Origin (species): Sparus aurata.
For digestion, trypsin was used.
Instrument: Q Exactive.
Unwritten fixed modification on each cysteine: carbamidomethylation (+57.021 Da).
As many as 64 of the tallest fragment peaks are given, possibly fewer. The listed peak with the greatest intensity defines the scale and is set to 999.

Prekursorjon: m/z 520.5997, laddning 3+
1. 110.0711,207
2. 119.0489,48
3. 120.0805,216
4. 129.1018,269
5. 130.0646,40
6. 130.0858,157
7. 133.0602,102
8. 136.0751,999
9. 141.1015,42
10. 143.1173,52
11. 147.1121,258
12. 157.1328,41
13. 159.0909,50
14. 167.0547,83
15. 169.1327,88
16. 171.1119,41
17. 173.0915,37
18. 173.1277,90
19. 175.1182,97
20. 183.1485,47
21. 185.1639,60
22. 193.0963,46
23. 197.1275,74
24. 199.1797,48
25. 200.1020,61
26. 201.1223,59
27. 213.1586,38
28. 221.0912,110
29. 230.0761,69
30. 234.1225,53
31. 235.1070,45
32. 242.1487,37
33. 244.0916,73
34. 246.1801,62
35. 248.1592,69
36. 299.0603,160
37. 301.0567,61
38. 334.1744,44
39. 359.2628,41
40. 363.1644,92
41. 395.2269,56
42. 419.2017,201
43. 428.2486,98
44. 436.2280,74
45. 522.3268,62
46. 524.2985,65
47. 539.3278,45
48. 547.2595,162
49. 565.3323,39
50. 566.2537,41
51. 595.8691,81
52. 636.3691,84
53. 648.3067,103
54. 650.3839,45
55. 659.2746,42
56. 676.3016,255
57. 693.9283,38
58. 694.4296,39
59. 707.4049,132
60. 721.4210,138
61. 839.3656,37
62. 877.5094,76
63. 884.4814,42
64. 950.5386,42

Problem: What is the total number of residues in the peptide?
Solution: The peptide has 12 residues.

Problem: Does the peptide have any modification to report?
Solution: Nope.

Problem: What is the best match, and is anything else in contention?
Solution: RFDQEYAQYLVK, probability 99%

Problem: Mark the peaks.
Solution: 120.0805 (imm(F)), 129.1018 (y1-H2O), 130.0858 (y1-NH3), 136.0751 (imm(Y)), 147.1121 (y1), 185.1639 (int(LV-CO)), 200.1020 (int(AQ)), 213.1586 (int(LV)), 235.1070 (int(YA)), 244.0916 (int(DQ)), 246.1801 (y2), 359.2628 (y3), 363.1644 (int(YAQ)), 419.2017 (b3), 522.3268 (y4), 547.2595 (b4), 648.3067 (a5), 650.3839 (y5), 659.2746 (b5-NH3), 676.3016 (b5), 721.4210 (y6), 839.3656 (b6), 884.4814 (y7)

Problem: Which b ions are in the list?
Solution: b3, b4, b5 and b6.

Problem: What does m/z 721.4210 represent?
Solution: Assignment for m/z 721.4210: y6, i.e. the last 6 residues (AQYLVK), charge 1+.

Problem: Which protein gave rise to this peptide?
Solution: STAM binding protein b (STAMBP, A0A671U357), residues 113 to 124.